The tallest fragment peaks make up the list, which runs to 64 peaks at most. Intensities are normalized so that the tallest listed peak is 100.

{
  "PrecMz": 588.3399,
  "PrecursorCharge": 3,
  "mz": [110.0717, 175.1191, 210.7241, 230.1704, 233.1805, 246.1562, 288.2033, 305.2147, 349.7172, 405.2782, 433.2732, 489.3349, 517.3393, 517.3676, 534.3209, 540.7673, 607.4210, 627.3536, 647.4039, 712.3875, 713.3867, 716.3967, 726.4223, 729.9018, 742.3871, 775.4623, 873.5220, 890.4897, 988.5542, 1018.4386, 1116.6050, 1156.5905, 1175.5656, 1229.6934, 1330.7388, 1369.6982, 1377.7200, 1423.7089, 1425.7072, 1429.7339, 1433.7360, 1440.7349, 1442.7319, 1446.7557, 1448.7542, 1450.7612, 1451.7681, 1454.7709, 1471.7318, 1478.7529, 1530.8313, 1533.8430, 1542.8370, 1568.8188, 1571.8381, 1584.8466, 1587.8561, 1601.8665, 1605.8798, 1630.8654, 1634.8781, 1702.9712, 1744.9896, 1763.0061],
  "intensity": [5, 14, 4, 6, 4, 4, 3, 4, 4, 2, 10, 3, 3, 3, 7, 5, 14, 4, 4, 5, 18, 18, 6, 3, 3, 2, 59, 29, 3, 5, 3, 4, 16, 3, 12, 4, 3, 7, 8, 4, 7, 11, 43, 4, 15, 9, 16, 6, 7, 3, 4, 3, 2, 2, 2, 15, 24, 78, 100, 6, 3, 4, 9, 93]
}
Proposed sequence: [+304.2071]-QTIQDHEK[+304.2071]R [near certain, 99%]
Modifications: a TMTpro tag on the N-terminus and a TMTpro tag on K8 | Formula: C63[13C]14H129N19[15N]4O23 | Monoisotopic mass: 1761.9983 Da | Explained intensity: 34% | Bonds covered: 7 of 8 | Taxon: Python bivittatus
Peak annotations:
m/z 1763.0061: parent
m/z 873.5220: y4
m/z 890.4897: b5
m/z 175.1191: y1
m/z 607.4210: y2
m/z 1330.7388: y8
m/z 433.2732: b1
m/z 534.3209: b2
m/z 110.0717: Imm-H
m/z 647.4039: b3
m/z 1156.5905: b7
m/z 305.2147: intact tag
m/z 988.5542: y5
m/z 1116.6050: y6
m/z 1229.6934: y7
m/z 775.4623: b4
m/z 405.2782: a1

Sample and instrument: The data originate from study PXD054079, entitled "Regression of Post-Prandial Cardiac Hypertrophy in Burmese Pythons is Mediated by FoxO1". The sample was prepared from Python bivittatus. Protease used: trypsin. The measurements were made on Q Exactive HF-X. Fragments with a clear isotope pattern were recalculated as singly charged ions.